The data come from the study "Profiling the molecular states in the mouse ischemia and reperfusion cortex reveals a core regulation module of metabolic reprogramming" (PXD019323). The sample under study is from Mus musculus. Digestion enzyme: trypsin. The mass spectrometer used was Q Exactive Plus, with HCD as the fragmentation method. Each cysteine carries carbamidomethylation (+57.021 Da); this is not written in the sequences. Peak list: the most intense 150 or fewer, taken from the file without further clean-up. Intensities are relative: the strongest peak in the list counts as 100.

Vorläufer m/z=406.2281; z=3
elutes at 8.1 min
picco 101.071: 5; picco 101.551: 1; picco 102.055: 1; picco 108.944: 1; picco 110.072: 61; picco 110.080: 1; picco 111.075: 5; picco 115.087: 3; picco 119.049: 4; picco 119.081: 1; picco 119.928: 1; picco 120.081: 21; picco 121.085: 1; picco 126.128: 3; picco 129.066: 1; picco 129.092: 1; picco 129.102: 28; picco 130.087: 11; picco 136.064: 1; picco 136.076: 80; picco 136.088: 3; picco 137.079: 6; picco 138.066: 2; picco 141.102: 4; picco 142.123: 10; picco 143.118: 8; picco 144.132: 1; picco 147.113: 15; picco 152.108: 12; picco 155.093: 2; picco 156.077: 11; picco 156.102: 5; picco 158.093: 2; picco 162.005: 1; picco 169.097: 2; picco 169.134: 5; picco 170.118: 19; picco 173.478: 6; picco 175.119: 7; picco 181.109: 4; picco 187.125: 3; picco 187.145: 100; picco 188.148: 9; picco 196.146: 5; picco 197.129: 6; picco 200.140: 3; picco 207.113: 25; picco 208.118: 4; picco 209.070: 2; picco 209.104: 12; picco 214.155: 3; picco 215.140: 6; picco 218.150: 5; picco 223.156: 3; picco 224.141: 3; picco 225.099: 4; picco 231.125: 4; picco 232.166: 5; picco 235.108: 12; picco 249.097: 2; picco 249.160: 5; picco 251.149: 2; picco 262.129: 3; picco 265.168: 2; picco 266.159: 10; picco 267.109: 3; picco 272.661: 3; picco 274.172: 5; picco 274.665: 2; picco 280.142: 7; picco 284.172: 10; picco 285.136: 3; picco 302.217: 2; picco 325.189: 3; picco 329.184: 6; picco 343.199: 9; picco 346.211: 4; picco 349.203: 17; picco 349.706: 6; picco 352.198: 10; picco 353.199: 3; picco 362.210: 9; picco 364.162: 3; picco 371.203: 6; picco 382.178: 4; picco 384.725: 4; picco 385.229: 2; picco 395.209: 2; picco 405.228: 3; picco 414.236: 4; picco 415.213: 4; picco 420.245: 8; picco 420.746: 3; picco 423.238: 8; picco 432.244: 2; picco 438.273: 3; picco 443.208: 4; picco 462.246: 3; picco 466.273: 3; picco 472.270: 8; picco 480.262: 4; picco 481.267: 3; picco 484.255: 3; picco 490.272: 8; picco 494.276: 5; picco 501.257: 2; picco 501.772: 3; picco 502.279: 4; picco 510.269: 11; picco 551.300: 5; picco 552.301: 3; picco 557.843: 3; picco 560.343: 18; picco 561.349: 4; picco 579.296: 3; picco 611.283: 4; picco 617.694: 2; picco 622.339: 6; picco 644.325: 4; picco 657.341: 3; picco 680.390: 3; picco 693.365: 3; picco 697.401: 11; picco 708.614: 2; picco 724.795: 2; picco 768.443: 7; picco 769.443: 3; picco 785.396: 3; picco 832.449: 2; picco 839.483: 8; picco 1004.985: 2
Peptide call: TIYAAHK[+86.0368]QAK
Probability correct: 90%
Modifications: hydroxyisobutyrylation on K7
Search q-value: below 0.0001
Source protein: Synaptojanin-1 (Synj1, Q8CHC4)
Observed mass: 1215.662 Da
Order taken from the database: T1-I2
Explained peaks: 101.071: imm(Q); 110.072: imm(H); 111.075: imm(H) 13C; 129.102: y1-H2O; 130.087: y1-NH3; 136.076: imm(Y); 137.079: imm(Y) 13C; 147.113: y1; 181.109: internal-AH-CO; 187.145: a2; 188.148: a2 13C; 197.129: b2-H2O; 200.140: y2-H2O; 207.113: internal-YA-CO; 208.118: internal-YA-CO 13C; 209.104: internal-AH; 215.140: b2; 218.150: y2; 235.108: internal-YA; 280.142: internal-AAH; 329.184: y3-NH3; 343.199: internal-K[+86.0368]Q; 346.211: y3; 349.203: y5²⁺; 349.706: y5²⁺ 13C; 352.198: internal-HK[+86.0368]; 353.199: internal-HK[+86.0368] 13C; 384.725: y6²⁺; 385.229: y6²⁺ 13C; 414.236: internal-K[+86.0368]QA; 420.245: y7²⁺; 420.746: y7²⁺ 13C; 423.238: internal-AHK[+86.0368]; 443.208: internal-YAAH; 480.262: internal-HK[+86.0368]Q; 494.276: internal-AAHK[+86.0368]; 501.772: y8²⁺; 551.300: internal-AHK[+86.0368]Q; 552.301: internal-AHK[+86.0368]Q 13C; 560.343: y4; 561.349: y4 13C; 657.341: b6; 697.401: y5; 768.443: y6; 769.443: y6 13C; 839.483: y7